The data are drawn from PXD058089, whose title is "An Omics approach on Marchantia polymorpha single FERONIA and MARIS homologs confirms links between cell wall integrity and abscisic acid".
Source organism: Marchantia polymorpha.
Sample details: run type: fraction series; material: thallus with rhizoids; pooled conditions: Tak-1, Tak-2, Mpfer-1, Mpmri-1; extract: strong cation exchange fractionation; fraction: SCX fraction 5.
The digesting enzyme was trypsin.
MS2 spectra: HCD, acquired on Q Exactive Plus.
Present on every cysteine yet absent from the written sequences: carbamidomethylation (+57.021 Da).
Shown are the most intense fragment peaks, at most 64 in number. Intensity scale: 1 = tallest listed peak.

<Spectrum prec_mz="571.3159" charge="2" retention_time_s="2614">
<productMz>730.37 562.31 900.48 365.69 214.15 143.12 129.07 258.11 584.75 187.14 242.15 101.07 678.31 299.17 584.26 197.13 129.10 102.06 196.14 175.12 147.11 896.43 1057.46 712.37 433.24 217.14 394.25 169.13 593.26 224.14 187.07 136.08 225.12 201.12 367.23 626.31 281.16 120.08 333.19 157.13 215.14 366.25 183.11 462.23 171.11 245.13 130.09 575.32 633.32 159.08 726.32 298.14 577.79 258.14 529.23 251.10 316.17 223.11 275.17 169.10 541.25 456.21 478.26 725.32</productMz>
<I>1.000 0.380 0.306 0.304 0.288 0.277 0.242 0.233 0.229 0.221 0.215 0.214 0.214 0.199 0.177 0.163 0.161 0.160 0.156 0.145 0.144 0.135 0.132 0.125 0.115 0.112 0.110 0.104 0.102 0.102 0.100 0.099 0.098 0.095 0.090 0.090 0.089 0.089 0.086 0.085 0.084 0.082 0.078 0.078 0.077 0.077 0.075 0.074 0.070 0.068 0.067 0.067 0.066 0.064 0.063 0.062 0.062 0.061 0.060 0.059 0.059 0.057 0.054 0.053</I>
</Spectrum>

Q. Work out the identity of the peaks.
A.
147.11 → y1 +K
275.17 → y2 +Q
433.24 → y4 +SA
633.32 → y6 +AE
730.37 → y7 +P
365.69 → y7++
900.48 → y9 +GL
242.15 → b2 +QL
299.17 → b3 +G
129.10 → y1-H2O
130.09 → y1-NH3
258.14 → y2-NH3
224.14 → b2-H2O
225.12 → b2-NH3
281.16 → b3-H2O
394.25 → b4-H2O
101.07 → a1
214.15 → a2
562.31 → precursor-H2O++
143.12 → internal LG-CO
159.08 → internal SA
169.10 → internal PA
171.11 → internal LG
298.14 → internal PAE
456.21 → internal PAESA
102.06 → immonium E

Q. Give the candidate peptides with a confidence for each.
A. QLGLPAESAQK (almost certain)
Probable co-eluting peptide: AGEVGIQDDDHLEASR/3 at m/z 571.27, with b2 129.07, y1 175.12, b3 258.11, y3 333.19, y4 462.23, y5 575.32, y6 712.37, y9 1057.46